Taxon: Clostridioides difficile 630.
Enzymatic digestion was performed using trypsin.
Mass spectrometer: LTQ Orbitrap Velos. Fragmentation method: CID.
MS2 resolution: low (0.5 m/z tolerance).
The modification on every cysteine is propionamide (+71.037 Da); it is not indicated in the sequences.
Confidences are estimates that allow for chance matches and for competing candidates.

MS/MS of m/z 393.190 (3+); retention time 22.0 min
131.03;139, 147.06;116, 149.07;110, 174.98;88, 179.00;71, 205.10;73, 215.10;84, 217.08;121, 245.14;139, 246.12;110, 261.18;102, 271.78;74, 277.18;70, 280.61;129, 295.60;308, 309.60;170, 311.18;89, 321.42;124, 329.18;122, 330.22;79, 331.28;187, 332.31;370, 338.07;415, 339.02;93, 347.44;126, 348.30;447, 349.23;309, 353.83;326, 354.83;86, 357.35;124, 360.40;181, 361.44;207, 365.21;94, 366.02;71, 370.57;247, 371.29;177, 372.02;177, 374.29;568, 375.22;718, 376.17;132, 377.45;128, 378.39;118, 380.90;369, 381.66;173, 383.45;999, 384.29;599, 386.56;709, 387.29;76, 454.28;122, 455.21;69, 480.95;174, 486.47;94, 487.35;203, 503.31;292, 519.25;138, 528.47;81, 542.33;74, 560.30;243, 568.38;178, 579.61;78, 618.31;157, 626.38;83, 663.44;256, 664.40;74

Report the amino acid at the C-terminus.
Arginine, R.

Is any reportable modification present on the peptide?
Yes, specifically oxidation on M4.

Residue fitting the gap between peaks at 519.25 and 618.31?
The gap amounts to 99.06; the matching residue is valine (V) at residue mass 99.07.

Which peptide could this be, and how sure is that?
IEEM[Oxidation]VGEQAR
Confidence: firm, 99%
Next best: none in contention

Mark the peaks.
y1 +R = 174.98, y3 +QA = 374.29, y4 +E = 503.31, y5 +G = 560.30, y5^2 = 280.61, b4 = 519.25, b5 +V = 618.31, b5^2 = 309.60, b6^2 +G = 338.07, y5-18 = 542.33, y5-18^2 = 271.78, a2 = 215.10, parent-18^3 = 387.29

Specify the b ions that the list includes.
b4, b5 and b6.